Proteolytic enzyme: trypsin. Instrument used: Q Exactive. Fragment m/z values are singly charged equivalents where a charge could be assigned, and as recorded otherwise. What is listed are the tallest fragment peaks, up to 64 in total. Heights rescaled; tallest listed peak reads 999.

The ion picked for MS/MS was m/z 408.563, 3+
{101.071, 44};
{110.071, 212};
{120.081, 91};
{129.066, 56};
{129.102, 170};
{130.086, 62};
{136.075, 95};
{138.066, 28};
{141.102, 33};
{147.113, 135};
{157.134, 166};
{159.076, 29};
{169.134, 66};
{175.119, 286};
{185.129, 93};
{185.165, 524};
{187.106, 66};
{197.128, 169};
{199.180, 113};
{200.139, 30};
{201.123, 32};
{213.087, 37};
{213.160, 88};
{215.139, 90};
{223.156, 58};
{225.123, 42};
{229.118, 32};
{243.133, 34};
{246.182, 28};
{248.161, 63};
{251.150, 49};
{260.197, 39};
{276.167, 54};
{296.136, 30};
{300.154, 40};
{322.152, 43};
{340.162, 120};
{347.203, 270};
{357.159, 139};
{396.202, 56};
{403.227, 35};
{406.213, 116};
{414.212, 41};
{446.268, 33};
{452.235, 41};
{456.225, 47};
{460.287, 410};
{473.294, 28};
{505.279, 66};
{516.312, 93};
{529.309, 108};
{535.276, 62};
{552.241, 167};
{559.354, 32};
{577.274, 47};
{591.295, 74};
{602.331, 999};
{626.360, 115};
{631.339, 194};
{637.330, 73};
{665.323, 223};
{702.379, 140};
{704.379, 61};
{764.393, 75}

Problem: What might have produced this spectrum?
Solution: TTHPDIVIATR (99%)

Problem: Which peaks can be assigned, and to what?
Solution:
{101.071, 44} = ?;
{110.071, 212} = immonium H;
{120.081, 91} = ?;
{129.066, 56} = ?;
{129.102, 170} = ?;
{130.086, 62} = ?;
{136.075, 95} = ?;
{138.066, 28} = ?;
{141.102, 33} = ?;
{147.113, 135} = ?;
{157.134, 166} = ?;
{159.076, 29} = ?;
{169.134, 66} = ?;
{175.119, 286} = y1;
{185.129, 93} = ?;
{185.165, 524} = ?;
{187.106, 66} = ?;
{197.128, 169} = ?;
{199.180, 113} = ?;
{200.139, 30} = ?;
{201.123, 32} = ?;
{213.087, 37} = ?;
{213.160, 88} = ?;
{215.139, 90} = ?;
{223.156, 58} = ?;
{225.123, 42} = ?;
{229.118, 32} = ?;
{243.133, 34} = ?;
{246.182, 28} = ?;
{248.161, 63} = ?;
{251.150, 49} = ?;
{260.197, 39} = ?;
{276.167, 54} = y2;
{296.136, 30} = ?;
{300.154, 40} = ?;
{322.152, 43} = b3-H2O;
{340.162, 120} = b3;
{347.203, 270} = y3;
{357.159, 139} = ?;
{396.202, 56} = ?;
{403.227, 35} = ?;
{406.213, 116} = ?;
{414.212, 41} = ?;
{446.268, 33} = ?;
{452.235, 41} = ?;
{456.225, 47} = ?;
{460.287, 410} = y4;
{473.294, 28} = ?;
{505.279, 66} = ?;
{516.312, 93} = ?;
{529.309, 108} = ?;
{535.276, 62} = ?;
{552.241, 167} = b5;
{559.354, 32} = y5;
{577.274, 47} = ?;
{591.295, 74} = ?;
{602.331, 999} = ?;
{626.360, 115} = ?;
{631.339, 194} = ?;
{637.330, 73} = a6;
{665.323, 223} = b6;
{702.379, 140} = ?;
{704.379, 61} = ?;
{764.393, 75} = b7

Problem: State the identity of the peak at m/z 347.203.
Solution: m/z 347.203 is labelled y3, which refers to the last 3 residues (ATR), charge 1+.

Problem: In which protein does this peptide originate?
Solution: 5,6-dihydroxyindole-2-carboxylic acid oxidase isoform X1 (tyrp1a, A0AC58G2C5), residues 147 to 157.

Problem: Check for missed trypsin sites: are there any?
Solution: The peptide contains none.

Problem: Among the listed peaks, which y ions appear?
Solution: y1, y2, y3, y4 and y5.